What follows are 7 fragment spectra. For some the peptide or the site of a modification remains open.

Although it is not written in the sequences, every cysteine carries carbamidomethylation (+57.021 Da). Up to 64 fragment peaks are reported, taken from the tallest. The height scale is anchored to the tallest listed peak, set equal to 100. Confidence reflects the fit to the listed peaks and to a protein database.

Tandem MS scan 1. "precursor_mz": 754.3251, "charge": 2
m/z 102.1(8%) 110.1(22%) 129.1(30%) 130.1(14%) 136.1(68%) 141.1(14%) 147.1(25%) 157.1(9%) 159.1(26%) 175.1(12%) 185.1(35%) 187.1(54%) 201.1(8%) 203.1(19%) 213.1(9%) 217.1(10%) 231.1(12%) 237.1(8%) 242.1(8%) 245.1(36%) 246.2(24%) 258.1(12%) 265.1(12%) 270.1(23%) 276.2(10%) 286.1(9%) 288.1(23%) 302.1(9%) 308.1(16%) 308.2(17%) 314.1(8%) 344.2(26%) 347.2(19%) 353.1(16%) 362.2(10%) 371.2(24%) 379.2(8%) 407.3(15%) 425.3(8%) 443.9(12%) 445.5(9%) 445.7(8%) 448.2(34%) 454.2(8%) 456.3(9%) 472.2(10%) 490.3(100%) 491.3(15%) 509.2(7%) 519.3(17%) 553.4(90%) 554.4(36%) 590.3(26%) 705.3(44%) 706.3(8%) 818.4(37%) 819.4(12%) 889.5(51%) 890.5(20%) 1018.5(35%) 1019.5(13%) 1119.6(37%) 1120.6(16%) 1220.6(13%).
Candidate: EGTTTT(+79.97)T(+79.97)PIVTAR [0.50] / EGTTTTT(+79.97)PIVT(+79.97)AR [0.45]
Localization is not certain.
Observed mass: 1506.636 Da
Annotation, taking the likeliest candidate: a1 102.1; y1-H2O 157.1; a2 159.1; y1 175.1; b2 187.1; y2 246.2; b3-H2O 270.1; b3 288.1; y3 347.2; b4-H2O 371.2; b5-H2O 472.2; b5 490.3; b5 iso1 491.3; prec-H3PO4^2 705.3; y8 1018.5; y8 iso1 1019.5; y9 1119.6; y9 iso1 1120.6; y10 1220.6

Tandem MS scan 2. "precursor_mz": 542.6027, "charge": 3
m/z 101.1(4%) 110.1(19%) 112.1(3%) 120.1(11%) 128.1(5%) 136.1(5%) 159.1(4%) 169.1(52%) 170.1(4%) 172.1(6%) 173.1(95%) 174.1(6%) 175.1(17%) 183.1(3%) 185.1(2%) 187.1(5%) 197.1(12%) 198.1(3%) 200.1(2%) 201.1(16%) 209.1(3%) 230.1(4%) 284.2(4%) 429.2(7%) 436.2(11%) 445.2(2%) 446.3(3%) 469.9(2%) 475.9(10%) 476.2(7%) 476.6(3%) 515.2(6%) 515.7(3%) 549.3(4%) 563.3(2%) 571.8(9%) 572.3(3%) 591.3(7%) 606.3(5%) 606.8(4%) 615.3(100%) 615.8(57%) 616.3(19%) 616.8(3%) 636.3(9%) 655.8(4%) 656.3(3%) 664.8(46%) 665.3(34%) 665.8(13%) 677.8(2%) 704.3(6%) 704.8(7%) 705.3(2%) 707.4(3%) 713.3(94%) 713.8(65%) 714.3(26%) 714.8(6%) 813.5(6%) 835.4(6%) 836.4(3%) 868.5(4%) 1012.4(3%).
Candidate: TPPVVVPY(+79.97)CNNKR at M+2 [0.90] / TPPVVVPY(+79.97)CN(+0.98)NKR at M+1 [0.05]
The 1 Da shift has two readings: isotope or deamidation.
Explained intensity: 30%
Cleavages seen: 4 of 12
Observed mass: 1624.786 Da (M+2 peak)
Residues the ladder does not order: T1-P2, V5-K12
Annotation, taking the likeliest candidate: y1 175.1; y11^3 475.9; y9^2 615.3; y10^2 664.8; y11^2 713.3

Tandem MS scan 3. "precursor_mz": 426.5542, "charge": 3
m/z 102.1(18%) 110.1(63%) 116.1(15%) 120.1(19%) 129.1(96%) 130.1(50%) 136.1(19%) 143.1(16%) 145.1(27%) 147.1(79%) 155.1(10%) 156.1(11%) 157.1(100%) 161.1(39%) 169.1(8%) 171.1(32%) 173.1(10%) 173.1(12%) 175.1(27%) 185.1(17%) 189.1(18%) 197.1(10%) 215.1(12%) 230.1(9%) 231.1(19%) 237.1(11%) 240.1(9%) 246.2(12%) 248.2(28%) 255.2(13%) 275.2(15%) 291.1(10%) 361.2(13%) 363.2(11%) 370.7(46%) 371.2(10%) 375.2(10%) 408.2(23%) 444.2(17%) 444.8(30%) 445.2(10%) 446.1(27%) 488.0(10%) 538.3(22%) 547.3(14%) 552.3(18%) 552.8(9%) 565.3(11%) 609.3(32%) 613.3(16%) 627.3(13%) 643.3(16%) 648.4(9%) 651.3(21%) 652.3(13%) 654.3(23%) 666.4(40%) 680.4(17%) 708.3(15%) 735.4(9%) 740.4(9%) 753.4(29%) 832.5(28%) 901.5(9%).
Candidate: (+42.01)-LLVY(+79.97)KYMPK at M+1 [0.98]
Explained intensity: 23%
Cleavages seen: 5 of 8
Observed mass: 1276.641 Da (M+1 peak)
Residues the ladder does not order: L2-Y4, M7-P8
Annotation: y1-H2O 129.1; immonium Y 136.1; y1 147.1; b1 156.1; b5^2 370.7; y3 375.2; y4 538.3; y5 666.4

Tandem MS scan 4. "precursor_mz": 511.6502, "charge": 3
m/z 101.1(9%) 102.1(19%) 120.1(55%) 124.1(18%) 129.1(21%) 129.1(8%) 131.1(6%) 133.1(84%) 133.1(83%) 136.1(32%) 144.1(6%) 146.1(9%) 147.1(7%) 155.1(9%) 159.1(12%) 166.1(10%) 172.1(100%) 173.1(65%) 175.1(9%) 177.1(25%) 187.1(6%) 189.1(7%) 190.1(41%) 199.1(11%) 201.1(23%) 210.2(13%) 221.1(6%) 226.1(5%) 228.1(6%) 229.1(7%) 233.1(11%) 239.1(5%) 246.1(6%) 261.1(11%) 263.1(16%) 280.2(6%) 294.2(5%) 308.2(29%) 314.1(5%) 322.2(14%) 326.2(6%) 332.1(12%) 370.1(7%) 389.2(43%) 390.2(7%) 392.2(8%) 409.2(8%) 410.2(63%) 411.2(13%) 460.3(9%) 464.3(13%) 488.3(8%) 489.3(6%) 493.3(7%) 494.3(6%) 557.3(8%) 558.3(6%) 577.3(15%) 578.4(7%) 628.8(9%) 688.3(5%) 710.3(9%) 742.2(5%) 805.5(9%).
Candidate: no confident match
Observed mass: 1531.929 Da

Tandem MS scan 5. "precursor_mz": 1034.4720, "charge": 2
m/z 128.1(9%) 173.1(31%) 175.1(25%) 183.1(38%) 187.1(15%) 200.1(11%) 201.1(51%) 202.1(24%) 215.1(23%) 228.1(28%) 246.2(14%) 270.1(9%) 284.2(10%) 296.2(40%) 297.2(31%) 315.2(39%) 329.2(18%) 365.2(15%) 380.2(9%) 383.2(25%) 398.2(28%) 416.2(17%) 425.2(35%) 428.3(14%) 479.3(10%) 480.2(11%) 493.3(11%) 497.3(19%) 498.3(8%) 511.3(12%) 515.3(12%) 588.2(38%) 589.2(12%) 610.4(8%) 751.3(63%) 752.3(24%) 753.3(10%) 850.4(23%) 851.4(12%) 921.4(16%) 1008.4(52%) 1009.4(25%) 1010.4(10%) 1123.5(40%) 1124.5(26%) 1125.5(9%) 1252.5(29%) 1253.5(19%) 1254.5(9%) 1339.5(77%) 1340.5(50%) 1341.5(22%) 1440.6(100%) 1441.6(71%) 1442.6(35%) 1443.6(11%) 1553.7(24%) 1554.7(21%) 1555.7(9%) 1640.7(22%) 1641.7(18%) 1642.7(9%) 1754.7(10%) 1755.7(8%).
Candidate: no reliable match
Observed mass: 2066.929 Da

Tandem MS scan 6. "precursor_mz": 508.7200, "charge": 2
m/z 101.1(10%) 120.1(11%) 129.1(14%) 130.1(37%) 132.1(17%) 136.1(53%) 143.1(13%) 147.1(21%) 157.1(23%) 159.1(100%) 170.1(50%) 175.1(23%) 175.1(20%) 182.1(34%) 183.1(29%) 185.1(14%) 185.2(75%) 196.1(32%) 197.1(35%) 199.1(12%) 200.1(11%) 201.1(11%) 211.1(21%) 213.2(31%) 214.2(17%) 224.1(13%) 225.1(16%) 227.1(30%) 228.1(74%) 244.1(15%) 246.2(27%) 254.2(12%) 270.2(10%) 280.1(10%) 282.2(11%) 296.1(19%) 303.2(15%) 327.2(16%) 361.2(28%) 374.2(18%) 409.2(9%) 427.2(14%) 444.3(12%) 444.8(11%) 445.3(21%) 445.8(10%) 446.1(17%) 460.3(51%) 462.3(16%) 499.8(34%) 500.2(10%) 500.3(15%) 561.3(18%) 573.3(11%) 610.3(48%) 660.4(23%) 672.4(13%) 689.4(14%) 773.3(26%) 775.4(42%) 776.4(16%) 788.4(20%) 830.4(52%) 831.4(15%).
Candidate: unidentified
Observed mass: 1015.425 Da

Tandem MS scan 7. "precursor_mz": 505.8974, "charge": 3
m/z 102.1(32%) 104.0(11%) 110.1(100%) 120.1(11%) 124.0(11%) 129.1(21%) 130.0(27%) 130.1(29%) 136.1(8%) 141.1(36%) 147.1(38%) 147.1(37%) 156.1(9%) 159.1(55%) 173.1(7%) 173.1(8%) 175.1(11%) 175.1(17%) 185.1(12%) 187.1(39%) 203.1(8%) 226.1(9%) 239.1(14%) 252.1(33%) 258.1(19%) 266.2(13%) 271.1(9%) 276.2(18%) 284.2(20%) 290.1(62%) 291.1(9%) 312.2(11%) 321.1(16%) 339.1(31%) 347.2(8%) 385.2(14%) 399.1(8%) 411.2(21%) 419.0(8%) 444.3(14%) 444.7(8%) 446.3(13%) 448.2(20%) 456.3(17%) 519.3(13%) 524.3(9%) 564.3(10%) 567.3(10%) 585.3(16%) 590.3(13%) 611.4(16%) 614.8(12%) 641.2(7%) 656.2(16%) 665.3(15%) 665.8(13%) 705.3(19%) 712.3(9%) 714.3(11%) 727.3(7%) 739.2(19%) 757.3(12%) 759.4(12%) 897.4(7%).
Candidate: none found
Observed mass: 1514.670 Da

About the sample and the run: The sample under study is from Oryza sativa. Seedlings crosslinked with EGS and formaldehyde, proteins extracted and immunoprecipitated with anti-FLAG magnetic beads, eluted, briefly run on SDS-PAGE, in-gel trypsin digestion; LC-MS/MS on Orbitrap Velos Pro. The instrument used was LTQ Orbitrap Velos. Fragment tolerance: 0.5 m/z.